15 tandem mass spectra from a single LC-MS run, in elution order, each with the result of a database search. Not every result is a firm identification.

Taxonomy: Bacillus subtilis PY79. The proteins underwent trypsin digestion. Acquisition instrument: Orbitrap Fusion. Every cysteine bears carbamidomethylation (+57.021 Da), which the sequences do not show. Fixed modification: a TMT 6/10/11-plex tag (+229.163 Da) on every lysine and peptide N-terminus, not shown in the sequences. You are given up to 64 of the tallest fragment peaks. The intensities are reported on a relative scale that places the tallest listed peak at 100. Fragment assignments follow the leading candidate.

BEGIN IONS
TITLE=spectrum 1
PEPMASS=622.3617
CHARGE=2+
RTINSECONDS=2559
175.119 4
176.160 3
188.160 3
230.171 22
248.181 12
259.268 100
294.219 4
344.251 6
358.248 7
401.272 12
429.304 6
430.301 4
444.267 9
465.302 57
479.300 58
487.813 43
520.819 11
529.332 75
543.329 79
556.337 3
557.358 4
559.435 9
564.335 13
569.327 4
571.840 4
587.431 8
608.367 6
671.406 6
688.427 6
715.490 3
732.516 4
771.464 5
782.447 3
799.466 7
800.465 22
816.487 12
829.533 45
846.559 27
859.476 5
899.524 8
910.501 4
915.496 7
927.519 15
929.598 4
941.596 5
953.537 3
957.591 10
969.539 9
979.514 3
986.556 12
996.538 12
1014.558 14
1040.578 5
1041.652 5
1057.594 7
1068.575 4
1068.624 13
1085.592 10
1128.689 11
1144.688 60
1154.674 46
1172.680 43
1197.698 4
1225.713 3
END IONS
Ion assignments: no ion series assigned
Leading candidate: unknown

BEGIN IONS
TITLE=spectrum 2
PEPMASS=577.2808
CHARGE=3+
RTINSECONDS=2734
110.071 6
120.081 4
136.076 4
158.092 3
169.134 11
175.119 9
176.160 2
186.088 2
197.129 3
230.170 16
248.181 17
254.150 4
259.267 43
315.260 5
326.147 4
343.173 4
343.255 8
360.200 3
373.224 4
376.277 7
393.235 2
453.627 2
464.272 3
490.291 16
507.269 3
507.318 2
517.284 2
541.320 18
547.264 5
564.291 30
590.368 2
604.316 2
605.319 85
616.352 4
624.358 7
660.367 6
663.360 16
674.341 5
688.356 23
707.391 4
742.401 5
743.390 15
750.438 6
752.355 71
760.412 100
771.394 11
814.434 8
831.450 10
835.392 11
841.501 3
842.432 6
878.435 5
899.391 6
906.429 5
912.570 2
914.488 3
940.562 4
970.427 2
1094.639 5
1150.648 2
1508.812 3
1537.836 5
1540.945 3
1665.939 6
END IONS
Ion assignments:
175.119: y1
360.200: y3
507.269: y4
564.291: y5
663.360: y6
760.412: y7
831.450: y8
343.255: b1
752.355: b4
899.391: b5
970.427: b6
158.092: y1-NH3
343.173: y3-NH3
547.264: y5-NH3
743.390: y7-NH3
914.488: y9-CH4SO
835.392: b5-CH4SO
906.429: b6-CH4SO
315.260: a1
169.134: internal-PV-CO
186.088: internal-GQ
197.129: internal-PV
254.150: internal-PVG
120.081: F immonium
230.170: cleaved tag
Leading candidate: IM[+31.9898]DMM[+15.9949]APVGFGQR, probability 0.75; else IMDM[+31.9898]M[+15.9949]APVGFGQR, probability 0.15
Protein match: Transcription termination factor Rho (rho, Q03222)

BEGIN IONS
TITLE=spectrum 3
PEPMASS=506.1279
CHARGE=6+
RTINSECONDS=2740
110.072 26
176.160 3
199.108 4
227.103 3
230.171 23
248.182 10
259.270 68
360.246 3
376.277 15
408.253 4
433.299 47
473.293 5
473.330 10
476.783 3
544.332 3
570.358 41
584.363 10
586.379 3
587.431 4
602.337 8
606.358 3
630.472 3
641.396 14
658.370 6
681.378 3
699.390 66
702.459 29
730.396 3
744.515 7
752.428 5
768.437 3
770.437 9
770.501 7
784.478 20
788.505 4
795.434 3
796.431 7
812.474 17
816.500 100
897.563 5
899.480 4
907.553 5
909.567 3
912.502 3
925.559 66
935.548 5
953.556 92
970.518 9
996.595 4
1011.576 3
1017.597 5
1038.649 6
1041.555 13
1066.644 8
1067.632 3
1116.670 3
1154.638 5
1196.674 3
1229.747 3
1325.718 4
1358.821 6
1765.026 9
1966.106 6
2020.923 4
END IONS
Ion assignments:
376.277: y1
433.299: y2
570.358: y3
641.396: y4
770.437: y5
899.480: y6
970.518: y7
1041.555: y8
1154.638: y9
1966.106: y14
587.431: b1
702.459: b2
816.500: b3
953.556: b4
1066.644: b5
1765.026: b9
752.428: y5-H2O
935.548: b4-H2O
788.505: a3
925.559: a4
1038.649: a5
199.108: internal-PE-CO
227.103: internal-PE
473.293: internal-KD
584.363: internal-PEK
586.379: internal-KDI
602.337: internal-EKD
699.390: internal-PEKD
812.474: internal-PEKDI
110.072: H immonium
230.171: cleaved tag
Leading candidate: KN[+0.9840]NHIPEKDIIAAEEAHGK, probability 0.85; else KNN[+0.9840]HIPEKDIIAAEEAHGK, probability 0.10
Calculated mass: 3030.7274 Da; Protein match: Uncharacterized protein YoyE (yoyE, C0H432)

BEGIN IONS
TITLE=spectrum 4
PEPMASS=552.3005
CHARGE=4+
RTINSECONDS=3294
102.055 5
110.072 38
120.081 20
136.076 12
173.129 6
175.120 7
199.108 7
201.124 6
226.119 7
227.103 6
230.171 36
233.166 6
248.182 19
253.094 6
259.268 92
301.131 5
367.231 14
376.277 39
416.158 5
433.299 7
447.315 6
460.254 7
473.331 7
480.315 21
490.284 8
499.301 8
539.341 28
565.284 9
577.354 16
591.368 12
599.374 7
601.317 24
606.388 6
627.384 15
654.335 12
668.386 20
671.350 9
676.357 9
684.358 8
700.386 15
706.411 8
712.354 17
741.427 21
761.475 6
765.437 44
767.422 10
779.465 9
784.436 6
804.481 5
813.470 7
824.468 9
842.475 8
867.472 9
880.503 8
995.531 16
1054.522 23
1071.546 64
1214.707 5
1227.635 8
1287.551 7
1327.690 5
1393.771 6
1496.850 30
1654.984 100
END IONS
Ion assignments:
376.277: y1
539.341: y2
668.386: y3
765.437: y4
367.231: b1
480.315: b2
627.384: b3
741.427: b4
842.475: b5
1071.546: b7
1227.635: b9
671.350: b10²⁺
824.468: b5-H2O
1054.522: b7-NH3
199.108: internal-PE-CO
227.103: internal-PE
102.055: E immonium
110.072: H immonium
120.081: F immonium
136.076: Y immonium
230.171: cleaved tag
Leading candidate: HIFNTNDVGNVPEYK with an M+1 precursor, probability 0.99
Calculated mass: 2204.1632 Da; Protein match: Lipoate-protein ligase LplJ (lplJ, O07608)

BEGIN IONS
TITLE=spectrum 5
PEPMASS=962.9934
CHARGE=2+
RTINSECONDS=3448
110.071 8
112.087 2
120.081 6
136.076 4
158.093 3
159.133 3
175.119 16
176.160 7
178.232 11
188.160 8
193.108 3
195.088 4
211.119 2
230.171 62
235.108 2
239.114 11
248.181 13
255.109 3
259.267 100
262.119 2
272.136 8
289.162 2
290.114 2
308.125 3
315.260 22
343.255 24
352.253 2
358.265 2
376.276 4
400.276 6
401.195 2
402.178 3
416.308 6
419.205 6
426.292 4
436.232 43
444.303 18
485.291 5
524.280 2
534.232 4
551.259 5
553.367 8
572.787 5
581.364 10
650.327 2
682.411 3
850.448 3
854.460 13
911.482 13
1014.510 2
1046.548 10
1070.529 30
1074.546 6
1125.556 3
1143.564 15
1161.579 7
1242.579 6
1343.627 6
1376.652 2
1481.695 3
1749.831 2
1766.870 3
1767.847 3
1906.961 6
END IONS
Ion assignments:
175.119: y1
289.162: y2
436.232: y3
551.259: y4
650.327: y5
850.448: y7
1070.529: y9
1242.579: y11
1343.627: y12
343.255: b1
444.303: b2
581.364: b3
682.411: b4
854.460: b6
911.482: b7
1074.546: b8
1161.579: b9
158.093: y1-NH3
272.136: y2-NH3
419.205: y3-NH3
534.232: y4-NH3
426.292: b2-H2O
1143.564: b9-H2O
315.260: a1
416.308: a2
553.367: a3
1046.548: a8
211.119: internal-TH-CO
239.114: internal-TH
262.119: internal-FN
290.114: internal-GYS-H2O
308.125: internal-GYS
110.071: H immonium
112.087: R-NH3 immonium
120.081: F immonium
136.076: Y immonium
230.171: cleaved tag
Leading candidate: LTHTGDGYSLVDFNR with an M+1 precursor, probability 0.99
Calculated mass: 1922.9689 Da; Protein match: Aspartyl/glutamyl-tRNA(Asn/Gln) amidotransferase subunit B (gatB, O30509)

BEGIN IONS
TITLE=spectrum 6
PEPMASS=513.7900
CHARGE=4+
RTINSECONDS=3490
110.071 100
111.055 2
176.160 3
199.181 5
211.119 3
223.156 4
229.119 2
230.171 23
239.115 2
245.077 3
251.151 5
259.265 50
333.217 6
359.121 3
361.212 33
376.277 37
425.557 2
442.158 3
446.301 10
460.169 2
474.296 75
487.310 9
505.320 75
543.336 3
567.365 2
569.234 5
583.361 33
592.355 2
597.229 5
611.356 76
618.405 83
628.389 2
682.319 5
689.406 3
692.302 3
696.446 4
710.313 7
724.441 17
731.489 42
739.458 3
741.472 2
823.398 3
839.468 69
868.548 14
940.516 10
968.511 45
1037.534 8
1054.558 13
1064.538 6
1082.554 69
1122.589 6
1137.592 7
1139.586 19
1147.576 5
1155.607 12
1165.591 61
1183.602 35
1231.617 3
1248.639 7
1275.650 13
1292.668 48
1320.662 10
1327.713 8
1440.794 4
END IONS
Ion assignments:
376.277: y1
505.320: y2
618.405: y3
731.489: y4
868.548: y5
1327.713: y9
1440.794: y10
361.212: b1
474.296: b2
611.356: b3
724.441: b4
839.468: b5
968.511: b6
1082.554: b7
1183.602: b8
1320.662: b9
487.310: y2-H2O
1064.538: b7-H2O
1165.591: b8-H2O
333.217: a1
446.301: a2
583.361: a3
696.446: a4
940.516: a6
1054.558: a7
1155.607: a8
1292.668: a9
211.119: internal-TH-CO
223.156: internal-LH-CO
229.119: internal-LD
239.115: internal-TH
245.077: internal-DE
251.151: internal-LH
359.121: internal-DEN
460.169: internal-DENT
110.071: H immonium
230.171: cleaved tag
Leading candidate: MLHLDENTHLIEK with an M+1 precursor, probability 0.50; else MIHLDENTHLIEK with an M+1 precursor, probability 0.50

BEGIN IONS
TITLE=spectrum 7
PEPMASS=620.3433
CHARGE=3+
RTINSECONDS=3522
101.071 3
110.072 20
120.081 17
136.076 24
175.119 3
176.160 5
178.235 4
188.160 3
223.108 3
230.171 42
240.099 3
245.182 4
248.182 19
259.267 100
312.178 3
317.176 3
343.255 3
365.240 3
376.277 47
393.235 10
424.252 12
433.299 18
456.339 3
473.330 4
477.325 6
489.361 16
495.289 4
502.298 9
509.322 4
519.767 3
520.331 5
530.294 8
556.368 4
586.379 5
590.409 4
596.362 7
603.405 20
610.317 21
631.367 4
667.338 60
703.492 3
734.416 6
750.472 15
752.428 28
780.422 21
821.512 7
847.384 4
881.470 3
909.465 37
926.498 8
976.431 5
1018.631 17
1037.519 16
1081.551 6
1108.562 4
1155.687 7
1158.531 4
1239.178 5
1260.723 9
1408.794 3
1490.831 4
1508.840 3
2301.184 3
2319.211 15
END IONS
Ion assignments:
376.277: y1
489.361: y2
245.182: y2²⁺
603.405: y3
750.472: y4
821.512: y5
424.252: b2
495.289: b3
610.317: b4
667.338: b5
780.422: b6
909.465: b7
1037.519: b8
1108.562: b9
586.379: y3-NH3
752.428: a6
881.470: a7
101.071: Q immonium
110.072: H immonium
120.081: F immonium
230.171: cleaved tag
Leading candidate: GHAN[+0.9840]GLEQAFNLK with an M+1 precursor, probability 0.90
Calculated mass: 1857.0150 Da; Protein match: Sporulation-specific N-acetylmuramoyl-L-alanine amidase (cwlC, Q06320)

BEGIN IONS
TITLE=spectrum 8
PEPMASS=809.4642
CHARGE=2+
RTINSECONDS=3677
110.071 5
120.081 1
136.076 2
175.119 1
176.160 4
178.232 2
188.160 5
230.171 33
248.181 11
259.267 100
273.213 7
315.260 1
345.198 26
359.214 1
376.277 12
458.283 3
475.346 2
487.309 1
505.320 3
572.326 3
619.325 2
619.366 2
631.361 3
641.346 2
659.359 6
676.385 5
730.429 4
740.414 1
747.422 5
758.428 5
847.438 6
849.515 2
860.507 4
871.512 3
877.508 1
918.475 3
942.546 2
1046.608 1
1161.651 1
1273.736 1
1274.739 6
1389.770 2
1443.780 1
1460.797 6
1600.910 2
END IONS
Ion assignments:
376.277: y1
505.320: y2
619.366: y3
676.385: y4
747.422: y5
860.507: y6
1046.608: y8
1273.736: y10
345.198: b1
458.283: b2
572.326: b3
659.359: b4
758.428: b5
871.512: b6
942.546: b7
487.309: y2-H2O
641.346: b4-H2O
740.414: b5-H2O
631.361: a4
730.429: a5
230.171: cleaved tag
Leading candidate: N[+0.9840]LNSVLAGNEK, probability 0.99
Calculated mass: 1616.9139 Da; Protein match: Arginase (rocF, P39138)

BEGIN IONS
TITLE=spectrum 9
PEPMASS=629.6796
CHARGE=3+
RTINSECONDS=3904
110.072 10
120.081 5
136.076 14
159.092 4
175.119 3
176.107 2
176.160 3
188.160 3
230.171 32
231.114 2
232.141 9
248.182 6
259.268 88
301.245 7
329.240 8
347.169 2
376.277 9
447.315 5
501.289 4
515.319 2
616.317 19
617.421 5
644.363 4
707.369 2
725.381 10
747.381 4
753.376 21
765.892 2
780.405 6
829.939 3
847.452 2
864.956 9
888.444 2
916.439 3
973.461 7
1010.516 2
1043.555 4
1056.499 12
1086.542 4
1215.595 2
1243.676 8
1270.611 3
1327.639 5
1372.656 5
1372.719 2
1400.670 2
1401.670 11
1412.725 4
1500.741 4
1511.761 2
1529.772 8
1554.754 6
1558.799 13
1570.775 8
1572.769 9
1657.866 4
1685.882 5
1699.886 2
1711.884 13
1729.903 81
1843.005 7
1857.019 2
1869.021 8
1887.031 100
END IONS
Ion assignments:
376.277: y1
447.315: y2
617.421: y4
1043.555: y8
1243.676: y10
1372.719: y11
1558.799: y12
329.240: b1
515.319: b2
644.363: b3
1270.611: b9
1327.639: b10
1511.761: b12
301.245: a1
1887.031: parent
159.092: W immonium
230.171: cleaved tag
Leading candidate: VWETVSTSEGIAK, carrying a sodium ion in place of a proton (+21.982 Da) at an undetermined site, probability 0.40

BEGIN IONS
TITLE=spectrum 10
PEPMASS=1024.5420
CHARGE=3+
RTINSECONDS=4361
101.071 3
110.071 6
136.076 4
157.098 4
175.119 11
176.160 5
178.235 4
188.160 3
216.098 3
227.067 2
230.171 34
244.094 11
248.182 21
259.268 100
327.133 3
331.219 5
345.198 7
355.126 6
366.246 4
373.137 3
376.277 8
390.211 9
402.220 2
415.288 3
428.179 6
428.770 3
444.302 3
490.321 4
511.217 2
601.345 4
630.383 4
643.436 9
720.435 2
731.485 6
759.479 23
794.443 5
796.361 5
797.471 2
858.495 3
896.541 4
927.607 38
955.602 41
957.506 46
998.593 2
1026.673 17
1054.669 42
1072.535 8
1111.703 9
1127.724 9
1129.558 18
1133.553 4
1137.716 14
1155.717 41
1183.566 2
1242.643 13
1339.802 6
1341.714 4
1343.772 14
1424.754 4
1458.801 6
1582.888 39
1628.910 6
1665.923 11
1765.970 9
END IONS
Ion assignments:
175.119: y1
794.443: y6
957.506: y7
1072.535: y8
1129.558: y9
1242.643: y10
1341.714: y11
345.198: b1
402.220: b2
759.479: b3
428.770: b4²⁺
955.602: b5
1054.669: b6
1155.717: b7
1339.802: b9
1582.888: b11
1424.754: y12-CH4SO
1137.716: b7-H2O
1665.923: b12-CH4SO
731.485: a3
927.607: a5
1026.673: a6
1127.724: a7
216.098: internal-SQ
244.094: internal-QD
327.133: internal-YY
415.288: internal-GK
428.179: internal-PSQD
101.071: Q immonium
136.076: Y immonium
230.171: cleaved tag
Leading candidate: DGKPVVTPSQDM[+15.9949]VLGN[+0.9840]YYLTLER with an M+1 precursor, probability 0.90
Calculated mass: 3069.6098 Da; Protein match: DNA-directed RNA polymerase subunit beta' (rpoC, P37871)

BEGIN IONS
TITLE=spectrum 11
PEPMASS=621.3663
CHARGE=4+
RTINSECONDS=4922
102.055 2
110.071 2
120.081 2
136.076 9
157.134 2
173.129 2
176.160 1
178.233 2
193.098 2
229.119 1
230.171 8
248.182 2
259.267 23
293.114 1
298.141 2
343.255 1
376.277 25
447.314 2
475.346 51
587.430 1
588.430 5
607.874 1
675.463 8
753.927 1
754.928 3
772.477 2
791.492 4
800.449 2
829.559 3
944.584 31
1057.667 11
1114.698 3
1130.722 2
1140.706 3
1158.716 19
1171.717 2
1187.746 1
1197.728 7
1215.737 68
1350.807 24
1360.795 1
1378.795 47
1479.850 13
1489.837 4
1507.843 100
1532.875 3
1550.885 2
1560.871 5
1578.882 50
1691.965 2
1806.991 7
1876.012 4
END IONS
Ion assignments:
376.277: y1
475.346: y2
588.430: y3
675.463: y4
587.430: b1
829.559: b3
944.584: b4
1057.667: b5
1158.716: b6
1215.737: b7
1378.795: b8
1507.843: b9
1578.882: b10
1691.965: b11
1806.991: b12
772.477: y5-H2O
1140.706: b6-H2O
1197.728: b7-H2O
1360.795: b8-H2O
1489.837: b9-H2O
1560.871: b10-H2O
1876.012: b13-H2O
1130.722: a6
1187.746: a7
1350.807: a8
1479.850: a9
1550.885: a10
229.119: internal-DL
293.114: internal-YE
102.055: E immonium
136.076: Y immonium
230.171: cleaved tag
Leading candidate: KIEDLTGYEAIDSIVK with an M+1 precursor, probability 0.99
Calculated mass: 2480.4346 Da; Protein match: Dipicolinate synthase subunit B (dpaB, Q04810)

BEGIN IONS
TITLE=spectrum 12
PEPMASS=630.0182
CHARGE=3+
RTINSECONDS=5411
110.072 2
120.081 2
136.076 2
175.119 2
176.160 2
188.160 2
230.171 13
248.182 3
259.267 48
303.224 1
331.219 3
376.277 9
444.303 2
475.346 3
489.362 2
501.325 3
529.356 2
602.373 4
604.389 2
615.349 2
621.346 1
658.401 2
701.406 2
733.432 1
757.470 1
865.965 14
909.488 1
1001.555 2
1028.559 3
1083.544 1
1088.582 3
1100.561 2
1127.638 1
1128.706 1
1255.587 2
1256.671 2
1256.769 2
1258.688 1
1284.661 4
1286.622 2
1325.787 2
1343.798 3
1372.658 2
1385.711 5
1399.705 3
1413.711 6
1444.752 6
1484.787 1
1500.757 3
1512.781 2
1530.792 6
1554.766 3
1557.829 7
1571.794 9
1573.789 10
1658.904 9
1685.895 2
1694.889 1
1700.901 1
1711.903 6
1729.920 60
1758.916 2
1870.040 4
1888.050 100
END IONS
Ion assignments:
376.277: y1
475.346: y2
604.389: y3
1001.555: y6
1088.582: y7
1258.688: y9
1444.752: y11
1557.829: y12
331.219: b1
444.303: b2
501.325: b3
701.406: b5
1284.661: b10
1413.711: b11
1512.781: b12
303.224: a1
1256.671: a10
1385.711: a11
1484.787: a12
1888.050: parent
120.081: F immonium
230.171: cleaved tag
Leading candidate: TLGEAVSFVEEVK + a sodium ion in place of a proton (+21.982 Da) (site open), probability 0.40

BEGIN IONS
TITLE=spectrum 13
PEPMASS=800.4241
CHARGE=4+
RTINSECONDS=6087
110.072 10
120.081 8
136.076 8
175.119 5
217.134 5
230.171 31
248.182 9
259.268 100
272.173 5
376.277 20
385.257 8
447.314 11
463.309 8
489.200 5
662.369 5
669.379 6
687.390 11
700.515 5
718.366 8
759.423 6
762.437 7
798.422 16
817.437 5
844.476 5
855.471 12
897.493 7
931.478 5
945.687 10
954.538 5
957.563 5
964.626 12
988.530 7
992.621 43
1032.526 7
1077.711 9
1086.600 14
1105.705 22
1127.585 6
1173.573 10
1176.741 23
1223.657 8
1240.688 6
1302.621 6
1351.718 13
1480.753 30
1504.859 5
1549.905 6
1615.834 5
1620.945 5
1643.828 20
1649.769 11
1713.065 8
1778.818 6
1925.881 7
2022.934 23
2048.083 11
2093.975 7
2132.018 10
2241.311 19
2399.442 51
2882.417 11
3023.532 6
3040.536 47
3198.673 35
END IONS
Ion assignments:
376.277: y1
447.314: y2
762.437: y4
988.530: y6
1302.621: y8
1649.769: y11
1778.818: y12
1925.881: y13
2022.934: y14
2093.975: y15
700.515: b2
992.621: b4
1105.705: b5
1176.741: b6
1549.905: b9
1620.945: b10
2048.083: b13
964.626: a4
1077.711: a5
3198.673: parent
120.081: F immonium
136.076: Y immonium
230.171: cleaved tag
Leading candidate: LKYELAPFEAFEEYPEWEAK plus a sodium ion in place of a proton (+21.982 Da), site not determined, probability 0.90
Protein match: Aminopeptidase AmpS (ampS, P39762)

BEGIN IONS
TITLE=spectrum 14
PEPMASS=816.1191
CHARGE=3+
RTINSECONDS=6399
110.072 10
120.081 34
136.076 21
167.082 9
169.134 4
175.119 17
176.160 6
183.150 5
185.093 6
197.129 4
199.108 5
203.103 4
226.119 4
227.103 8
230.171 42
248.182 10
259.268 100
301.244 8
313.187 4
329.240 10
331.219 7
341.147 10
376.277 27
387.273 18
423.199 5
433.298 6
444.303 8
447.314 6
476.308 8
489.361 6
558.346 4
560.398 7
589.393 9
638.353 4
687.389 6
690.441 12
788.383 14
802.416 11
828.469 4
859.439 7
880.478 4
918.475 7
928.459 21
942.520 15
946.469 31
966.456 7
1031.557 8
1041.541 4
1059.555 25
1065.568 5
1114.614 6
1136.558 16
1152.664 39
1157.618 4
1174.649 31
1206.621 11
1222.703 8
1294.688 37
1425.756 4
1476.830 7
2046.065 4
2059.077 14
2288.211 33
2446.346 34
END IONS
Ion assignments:
175.119: y1
387.273: y3
942.520: y8
1152.664: y10
1059.555: y18²⁺
329.240: b1
476.308: b2
589.393: b3
690.441: b4
1294.688: b9
301.244: a1
2446.346: parent
120.081: F immonium
230.171: cleaved tag
Leading candidate: VFLTPEQIDPLPETIDVIR plus a sodium ion in place of a proton (+21.982 Da), site not determined, probability 0.40

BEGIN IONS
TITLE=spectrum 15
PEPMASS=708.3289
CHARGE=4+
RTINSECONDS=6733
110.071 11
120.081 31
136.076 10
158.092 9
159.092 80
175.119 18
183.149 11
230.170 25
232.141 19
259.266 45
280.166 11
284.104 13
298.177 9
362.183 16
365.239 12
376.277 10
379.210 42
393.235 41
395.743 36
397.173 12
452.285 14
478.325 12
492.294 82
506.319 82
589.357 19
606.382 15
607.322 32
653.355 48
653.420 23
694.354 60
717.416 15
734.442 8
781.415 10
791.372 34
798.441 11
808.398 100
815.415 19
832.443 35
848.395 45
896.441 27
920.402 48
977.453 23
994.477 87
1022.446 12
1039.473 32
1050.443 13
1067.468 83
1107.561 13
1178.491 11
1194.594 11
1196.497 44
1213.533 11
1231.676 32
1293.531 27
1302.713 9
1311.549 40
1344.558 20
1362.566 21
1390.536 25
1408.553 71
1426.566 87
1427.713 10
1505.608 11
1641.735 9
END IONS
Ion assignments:
175.119: y1
232.141: y2
379.210: y3
492.294: y4
607.322: y5
694.354: y6
808.398: y7
994.477: y8
1107.561: y9
1194.594: y10
393.235: b1
506.319: b2
653.355: b3
781.415: b4
920.402: b5
1067.468: b6
1311.549: b8
1426.566: b9
158.092: y1-NH3
362.183: y3-NH3
791.372: y7-NH3
977.453: y8-NH3
589.357: b3-CH4SO
717.416: b4-CH4SO
1050.443: b6-NH3
1178.491: b7-H2O
1293.531: b8-H2O
1362.566: b9-CH4SO
1408.553: b9-H2O
1505.608: b10-H2O
365.239: a1
478.325: a2
1039.473: a6
280.166: internal-PLS-H2O
298.177: internal-PLS
120.081: F immonium
136.076: Y immonium
159.092: W immonium
230.170: cleaved tag
Leading candidate: YLM[+15.9949]QDFEDDPLSIWNSDIFGR plus an aluminium ion in place of three protons (+23.958 Da), site not determined, probability 0.90
Protein match: Stage IV sporulation protein A (spoIVA, P35149)